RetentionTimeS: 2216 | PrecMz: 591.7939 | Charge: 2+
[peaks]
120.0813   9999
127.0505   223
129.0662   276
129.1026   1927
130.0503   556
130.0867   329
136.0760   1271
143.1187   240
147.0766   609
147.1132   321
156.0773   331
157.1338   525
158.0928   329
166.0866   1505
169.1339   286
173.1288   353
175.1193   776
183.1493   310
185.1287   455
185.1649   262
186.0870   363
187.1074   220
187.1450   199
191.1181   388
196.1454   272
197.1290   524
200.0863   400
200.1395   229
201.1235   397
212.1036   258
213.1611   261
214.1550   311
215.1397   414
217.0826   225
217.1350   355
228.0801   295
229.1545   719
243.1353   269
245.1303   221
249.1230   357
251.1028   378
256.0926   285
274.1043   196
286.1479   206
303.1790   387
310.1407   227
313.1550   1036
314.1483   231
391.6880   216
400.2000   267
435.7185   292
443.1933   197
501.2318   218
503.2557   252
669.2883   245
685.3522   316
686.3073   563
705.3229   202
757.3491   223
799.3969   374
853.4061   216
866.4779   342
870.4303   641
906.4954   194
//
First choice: IAKDEGANAFF (0.98)
Modifications: none | Bonds covered: 5 of 10 | Source protein: ADP/ATP translocase 1 (Slc25a4, P48962) | Protein positions: 261-271 | Taxon: Mus musculus
Labelled peaks: F immonium (120.0813), y1 (166.0866), y2 (313.1550), b9 (870.4303), a2 (157.1338), b2 (185.1287), b8 (799.3969), int(AN) (186.0870), int(AN-CO) (158.0928), b7 (685.3522), b9²⁺ (435.7185), int(GA) (129.0662), b8²⁺ (400.2000), int(GANA) (314.1483), int(AK) (200.1395), b8-NH3²⁺ (391.6880), b9-NH3 (853.4061)

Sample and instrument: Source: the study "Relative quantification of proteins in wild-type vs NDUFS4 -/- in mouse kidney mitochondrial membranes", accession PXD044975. The sample under study is from Mus musculus. The study examines how loss of complex I subunit NDUFS4, in a mouse model of Leigh syndrome, affects complex I structure, assembly and function. This dataset gives label-free relative quantification of proteins in kidney mitochondrial membranes from wild-type and ndufs4 knockout littermates, with repeated injections of one sample per genotype. Protease for the digest: trypsin. These are HCD spectra acquired on Q Exactive HF.